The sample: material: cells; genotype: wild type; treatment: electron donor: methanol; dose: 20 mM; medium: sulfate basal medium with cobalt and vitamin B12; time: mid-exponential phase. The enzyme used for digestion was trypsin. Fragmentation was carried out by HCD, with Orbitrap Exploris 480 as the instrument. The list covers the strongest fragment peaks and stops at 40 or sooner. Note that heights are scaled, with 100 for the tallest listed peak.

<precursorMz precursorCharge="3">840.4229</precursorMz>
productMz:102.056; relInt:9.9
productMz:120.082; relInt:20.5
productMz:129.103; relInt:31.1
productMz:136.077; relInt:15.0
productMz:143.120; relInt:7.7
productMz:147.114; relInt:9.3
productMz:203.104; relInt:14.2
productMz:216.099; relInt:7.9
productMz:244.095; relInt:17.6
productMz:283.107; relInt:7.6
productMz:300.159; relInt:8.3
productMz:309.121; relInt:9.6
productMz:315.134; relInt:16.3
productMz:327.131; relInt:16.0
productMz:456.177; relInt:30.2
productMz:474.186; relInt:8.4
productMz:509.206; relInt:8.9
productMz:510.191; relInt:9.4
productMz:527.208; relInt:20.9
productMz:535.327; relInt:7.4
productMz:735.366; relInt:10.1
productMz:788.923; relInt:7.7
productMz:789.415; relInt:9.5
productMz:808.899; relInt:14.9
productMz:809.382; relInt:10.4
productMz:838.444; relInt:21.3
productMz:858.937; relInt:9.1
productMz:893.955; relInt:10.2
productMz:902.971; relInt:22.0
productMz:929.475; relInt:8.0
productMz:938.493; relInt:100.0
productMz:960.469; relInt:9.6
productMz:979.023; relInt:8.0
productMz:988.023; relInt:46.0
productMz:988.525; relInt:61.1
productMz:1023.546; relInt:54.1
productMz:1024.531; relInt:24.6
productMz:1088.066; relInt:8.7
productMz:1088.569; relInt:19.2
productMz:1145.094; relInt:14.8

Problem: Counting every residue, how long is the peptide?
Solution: It contains 21 residues.

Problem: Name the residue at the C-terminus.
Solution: K, lysine.

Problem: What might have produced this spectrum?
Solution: ETNEAVAEVLDEYDRHIQFIK
How sure: 99%
Close rivals: -

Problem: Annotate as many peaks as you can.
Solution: 938.493 [y15(2+)]; 988.525 [y16(2+) M+1]; 1023.546 [y17(2+)]; 988.023 [y16(2+)]; 129.103 [y1-18]; 456.177 [b4-18]; 902.971 [y14(2+)]; 838.444 [y13(2+)]; 527.208 [b5-18]; 120.082 [immonium F]; 1088.569 [y18(2+) M+1]; 244.095 [int NE]; 315.134 [int NEA]; 327.131 [b3-18]; 136.077 [immonium Y]; 1145.094 [y19(2+)]; 203.104 [a2]; 102.056 [a1]; 147.114 [y1]; 1088.066 [y18(2+)]; 474.186 [b4]; 300.159 [int EAV]; 929.475 [y15-18(2+)]; 979.023 [y16-18(2+)]; 216.099 [int TN]; 788.923 [y12(2+)]; 535.327 [y4]